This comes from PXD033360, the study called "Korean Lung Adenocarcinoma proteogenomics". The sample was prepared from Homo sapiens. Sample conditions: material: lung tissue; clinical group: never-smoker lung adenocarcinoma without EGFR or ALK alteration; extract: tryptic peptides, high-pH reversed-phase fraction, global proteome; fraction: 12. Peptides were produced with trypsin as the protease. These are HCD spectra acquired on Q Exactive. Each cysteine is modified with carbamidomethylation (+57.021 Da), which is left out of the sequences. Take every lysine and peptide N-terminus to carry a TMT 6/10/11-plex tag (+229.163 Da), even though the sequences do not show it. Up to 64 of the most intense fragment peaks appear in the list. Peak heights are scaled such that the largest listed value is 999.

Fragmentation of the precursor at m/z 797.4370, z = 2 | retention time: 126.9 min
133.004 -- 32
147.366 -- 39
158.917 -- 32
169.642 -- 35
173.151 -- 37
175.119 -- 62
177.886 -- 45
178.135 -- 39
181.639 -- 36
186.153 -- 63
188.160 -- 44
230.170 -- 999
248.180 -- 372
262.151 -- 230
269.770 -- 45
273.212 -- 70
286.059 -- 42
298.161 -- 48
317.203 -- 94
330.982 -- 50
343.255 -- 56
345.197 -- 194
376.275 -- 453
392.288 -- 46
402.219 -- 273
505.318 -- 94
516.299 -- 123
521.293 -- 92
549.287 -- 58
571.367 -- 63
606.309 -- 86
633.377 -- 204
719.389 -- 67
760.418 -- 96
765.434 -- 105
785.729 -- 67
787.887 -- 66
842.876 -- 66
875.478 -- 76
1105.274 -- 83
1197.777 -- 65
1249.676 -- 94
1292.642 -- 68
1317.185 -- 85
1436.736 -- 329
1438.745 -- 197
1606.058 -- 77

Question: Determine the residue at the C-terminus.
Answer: It is lysine (K).

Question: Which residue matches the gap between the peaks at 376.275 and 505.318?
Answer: The match is glutamate (E): gap 129.043, residue mass 129.043.

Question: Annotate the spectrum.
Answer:
  376.275 y1 +K
  505.318 y2 +E
  633.377 y4 +GA
  875.478 y6 +NQ
  1249.676 y10
  345.197 b1 +D
  402.219 b2 +G
  549.287 b3 +F
  606.309 b4 +G
  719.389 b5 +L
  317.203 a1
  521.293 a3
  230.170 cleaved tag

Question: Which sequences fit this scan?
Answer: DGFGLNQGAEK
Posterior probability: 99%
Could also be: none found

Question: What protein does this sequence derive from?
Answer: A-kinase anchor protein 9 (AKAP9, Q99996), residues 3799 to 3809.